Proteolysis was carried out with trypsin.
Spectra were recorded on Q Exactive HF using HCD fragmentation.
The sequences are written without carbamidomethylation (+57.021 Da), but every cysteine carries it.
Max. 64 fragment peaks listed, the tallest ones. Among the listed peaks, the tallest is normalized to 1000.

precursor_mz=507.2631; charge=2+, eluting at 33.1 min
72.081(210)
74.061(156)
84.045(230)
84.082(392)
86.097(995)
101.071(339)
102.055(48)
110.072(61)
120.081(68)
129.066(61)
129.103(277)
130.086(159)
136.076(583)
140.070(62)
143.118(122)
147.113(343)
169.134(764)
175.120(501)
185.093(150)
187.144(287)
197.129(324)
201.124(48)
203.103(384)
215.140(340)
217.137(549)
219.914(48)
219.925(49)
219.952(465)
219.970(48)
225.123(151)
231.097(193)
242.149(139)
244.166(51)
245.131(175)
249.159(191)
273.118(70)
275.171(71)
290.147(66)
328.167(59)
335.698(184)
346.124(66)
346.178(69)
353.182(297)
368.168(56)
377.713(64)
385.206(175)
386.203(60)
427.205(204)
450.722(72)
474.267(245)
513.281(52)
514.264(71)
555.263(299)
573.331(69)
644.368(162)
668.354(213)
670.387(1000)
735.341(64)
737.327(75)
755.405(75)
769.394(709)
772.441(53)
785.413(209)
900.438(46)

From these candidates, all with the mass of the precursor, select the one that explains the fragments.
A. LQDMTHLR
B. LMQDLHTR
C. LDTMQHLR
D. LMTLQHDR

D.

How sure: high
Interpreted peaks:
175.120,y1
290.147,y2
427.205,y3
555.263,y4
668.354,y5
769.394,y6
385.206,y6^2
900.438,y7
450.722,y7^2
245.131,b2
346.178,b3
273.118,y2-NH3
328.167,b3-H2O
217.137,a2
74.061,imm. T
84.045,imm. Q-NH3
86.097,imm. L/I
101.071,imm. Q
110.072,imm. H